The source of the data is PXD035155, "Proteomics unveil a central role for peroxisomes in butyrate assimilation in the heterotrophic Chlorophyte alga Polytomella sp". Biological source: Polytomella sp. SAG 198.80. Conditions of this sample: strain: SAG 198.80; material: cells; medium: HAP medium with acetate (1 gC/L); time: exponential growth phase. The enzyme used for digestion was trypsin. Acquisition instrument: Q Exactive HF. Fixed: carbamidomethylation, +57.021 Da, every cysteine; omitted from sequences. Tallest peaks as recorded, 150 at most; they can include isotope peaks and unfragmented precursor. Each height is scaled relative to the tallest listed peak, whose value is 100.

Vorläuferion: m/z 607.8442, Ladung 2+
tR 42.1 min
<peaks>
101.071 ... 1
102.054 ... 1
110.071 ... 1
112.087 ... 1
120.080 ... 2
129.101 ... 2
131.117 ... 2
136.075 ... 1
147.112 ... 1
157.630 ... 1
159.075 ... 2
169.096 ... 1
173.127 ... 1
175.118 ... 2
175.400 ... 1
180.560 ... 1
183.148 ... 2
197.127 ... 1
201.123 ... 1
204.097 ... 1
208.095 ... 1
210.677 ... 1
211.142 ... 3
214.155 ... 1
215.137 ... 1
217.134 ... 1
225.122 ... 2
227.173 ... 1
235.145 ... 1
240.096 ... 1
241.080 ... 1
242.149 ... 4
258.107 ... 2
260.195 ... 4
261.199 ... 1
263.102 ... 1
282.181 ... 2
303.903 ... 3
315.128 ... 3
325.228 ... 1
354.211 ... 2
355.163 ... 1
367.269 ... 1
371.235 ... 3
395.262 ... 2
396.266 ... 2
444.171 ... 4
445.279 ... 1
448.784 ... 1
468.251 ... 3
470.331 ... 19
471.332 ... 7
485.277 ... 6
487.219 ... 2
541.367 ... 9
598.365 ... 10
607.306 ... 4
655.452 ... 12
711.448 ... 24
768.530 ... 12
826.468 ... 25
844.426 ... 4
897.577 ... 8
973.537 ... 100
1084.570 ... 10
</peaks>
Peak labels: 175.118: y1, 371.235: y3, 485.277: y4, 598.365: y5, 711.448: y6, 826.468: y7, 973.537: y8, 242.149: b2, 354.211: y3-NH3, 468.251: y4-NH3, 1084.570: y9-NH3, 225.122: b2-NH3, 487.219: b4-NH3, 214.155: a2, 197.127: internal PV, 227.173: internal LI, 263.102: internal FD, 101.071: immonium Q, 112.087: immonium R-NH3, 120.080: immonium F
Top candidate: LQFDLINPVR, 0.99
Mods: none
Theoretical neutral mass: 1213.6819 Da
Error: -6.6 ppm
Explained intensity: 62%
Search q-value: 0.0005
Protein match: Methionine aminopeptidase 2 (PPAR00522_LOCUS16391, A0A7S0YJQ9)